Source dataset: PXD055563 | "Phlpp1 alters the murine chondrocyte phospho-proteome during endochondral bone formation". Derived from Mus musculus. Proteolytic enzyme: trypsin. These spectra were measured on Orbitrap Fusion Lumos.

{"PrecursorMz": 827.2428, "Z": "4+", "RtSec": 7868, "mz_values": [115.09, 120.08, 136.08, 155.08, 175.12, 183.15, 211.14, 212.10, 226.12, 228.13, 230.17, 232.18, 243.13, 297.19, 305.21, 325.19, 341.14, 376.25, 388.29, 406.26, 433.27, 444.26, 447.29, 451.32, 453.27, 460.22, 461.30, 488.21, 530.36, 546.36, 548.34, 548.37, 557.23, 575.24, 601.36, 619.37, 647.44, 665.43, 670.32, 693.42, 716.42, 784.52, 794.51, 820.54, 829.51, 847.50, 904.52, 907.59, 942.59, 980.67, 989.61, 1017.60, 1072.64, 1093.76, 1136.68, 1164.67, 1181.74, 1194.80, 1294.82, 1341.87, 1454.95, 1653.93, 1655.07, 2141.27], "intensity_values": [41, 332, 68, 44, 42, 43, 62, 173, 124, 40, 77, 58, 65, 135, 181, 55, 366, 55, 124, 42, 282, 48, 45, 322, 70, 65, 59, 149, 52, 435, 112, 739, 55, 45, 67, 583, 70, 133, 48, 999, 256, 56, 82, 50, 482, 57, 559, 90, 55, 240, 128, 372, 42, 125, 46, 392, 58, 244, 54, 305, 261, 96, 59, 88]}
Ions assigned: 451.32 (y(1)), 548.37 (y(2)), 980.67 (y(3)), 1093.76 (y(4)), 1194.80 (y(5)), 1341.87 (y(6)), 1454.95 (y(7)), 784.52 (y(8)++), 1655.07 (y(9)), 433.27 (b(1)), 546.36 (b(2)), 693.42 (b(3)), 847.50 (b(5)), 904.52 (b(6)), 1017.60 (b(7)), 1164.67 (b(8)), 530.36 (y(2)-H2O), 665.43 (a(3)), 989.61 (a(7)), 1136.68 (a(8)), 155.08 (internal PG), 212.10 (internal PGG), 226.12 (internal PQ), 228.13 (internal GGI), 325.19 (internal PGGI), 341.14 (internal PQD), 488.21 (internal FPQD), 575.24 (internal PQDFS), 647.44 (internal TIK(tmtpro)), 794.51 (internal FTIK(tmtpro)), 120.08 (F immonium), 305.21 (intact tag)
Potential peptides: {"(tmtpro)-QLFPGGIFPQDFSILFTIK(tmtpro)PK(tmtpro)": 0.99}
Formula: C142[13C]21H252N28[15N]6O37 | Calculated monoisotopic mass: 3304.9409 Da | Bonds covered: 16 of 20 | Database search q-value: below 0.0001 | Precursor neutral mass: 3304.942 Da | Order not shown by the fragments: P4-G5, P9-F12